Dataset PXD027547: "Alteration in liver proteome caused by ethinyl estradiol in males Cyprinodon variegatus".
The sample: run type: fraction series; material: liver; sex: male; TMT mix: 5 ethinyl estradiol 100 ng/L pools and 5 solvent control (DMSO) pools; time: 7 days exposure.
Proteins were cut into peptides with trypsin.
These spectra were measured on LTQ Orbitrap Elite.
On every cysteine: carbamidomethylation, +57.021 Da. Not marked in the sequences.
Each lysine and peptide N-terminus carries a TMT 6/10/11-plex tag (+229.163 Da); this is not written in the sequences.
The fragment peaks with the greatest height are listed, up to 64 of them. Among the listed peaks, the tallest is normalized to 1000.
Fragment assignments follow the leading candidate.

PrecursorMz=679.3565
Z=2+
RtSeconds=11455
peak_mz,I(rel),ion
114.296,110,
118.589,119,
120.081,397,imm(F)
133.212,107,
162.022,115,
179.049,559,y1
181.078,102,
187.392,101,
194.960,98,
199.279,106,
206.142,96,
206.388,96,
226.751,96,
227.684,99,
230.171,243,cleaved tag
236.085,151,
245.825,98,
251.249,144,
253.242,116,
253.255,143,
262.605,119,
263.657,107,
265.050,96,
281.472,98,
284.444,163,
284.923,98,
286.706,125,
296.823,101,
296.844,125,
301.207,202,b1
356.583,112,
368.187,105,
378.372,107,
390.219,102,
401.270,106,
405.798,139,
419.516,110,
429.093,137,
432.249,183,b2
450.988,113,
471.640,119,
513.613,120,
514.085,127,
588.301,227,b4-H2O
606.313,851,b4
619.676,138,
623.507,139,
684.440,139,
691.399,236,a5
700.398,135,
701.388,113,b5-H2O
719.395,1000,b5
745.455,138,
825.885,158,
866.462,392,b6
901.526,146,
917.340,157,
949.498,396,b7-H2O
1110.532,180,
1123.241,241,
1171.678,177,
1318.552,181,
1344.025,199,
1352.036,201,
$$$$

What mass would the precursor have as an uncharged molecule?
1356.698 Da, from (m/z − 1.00728) × 2.

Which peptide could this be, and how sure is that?
AMSSLFTLVC, high, 99%